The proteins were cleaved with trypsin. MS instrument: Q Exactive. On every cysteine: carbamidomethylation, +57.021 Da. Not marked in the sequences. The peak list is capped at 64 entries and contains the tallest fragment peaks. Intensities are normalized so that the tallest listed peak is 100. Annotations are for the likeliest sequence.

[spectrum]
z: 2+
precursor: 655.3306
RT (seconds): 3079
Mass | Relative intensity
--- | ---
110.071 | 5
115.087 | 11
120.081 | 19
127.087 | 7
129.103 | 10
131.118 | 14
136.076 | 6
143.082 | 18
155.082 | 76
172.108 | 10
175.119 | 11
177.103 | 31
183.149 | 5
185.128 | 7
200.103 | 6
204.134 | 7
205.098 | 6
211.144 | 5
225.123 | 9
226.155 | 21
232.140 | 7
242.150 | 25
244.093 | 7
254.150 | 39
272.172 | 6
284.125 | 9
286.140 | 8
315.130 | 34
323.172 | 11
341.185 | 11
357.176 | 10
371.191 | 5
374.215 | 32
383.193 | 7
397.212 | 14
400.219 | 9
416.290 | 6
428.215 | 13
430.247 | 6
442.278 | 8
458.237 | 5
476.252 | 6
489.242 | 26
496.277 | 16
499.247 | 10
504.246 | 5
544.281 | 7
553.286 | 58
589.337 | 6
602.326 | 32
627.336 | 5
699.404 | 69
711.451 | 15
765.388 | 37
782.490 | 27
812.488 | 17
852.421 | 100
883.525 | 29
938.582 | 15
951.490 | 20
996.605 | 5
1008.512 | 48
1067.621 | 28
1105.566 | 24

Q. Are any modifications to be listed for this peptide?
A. None to report.

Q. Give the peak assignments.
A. imm. F 120.08, internal-PG-CO 127.09, imm. Y 136.08, internal-PG 155.08, y1 175.12, a2 177.10, b2 205.10, y2 232.14, internal-PGV 254.15, internal-PGVS 341.19, internal-LDAA 371.19, y4 374.22, a5 430.25, b5 458.24, y9++ 476.25, y5 489.24, internal-PGVSY 504.25, y11-H2O++ 544.28, y11++ 553.29, y6 602.33, y7 765.39, y8 852.42, y9 951.49, y10 1008.51, y11 1105.57

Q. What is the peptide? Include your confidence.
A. GFPGVSYLDAAGR
Confidence in the match: secure
Not ruled out: none found
Probable co-eluting peptide: AAGDIAIPADLVGK, 2+, precursor 655.87. Ions: b2 143.08, b3 200.10, y2 204.13, b4 315.13, b5 428.22, b6 499.25, y7 699.40, y8 812.49, y9 883.53, y10 996.61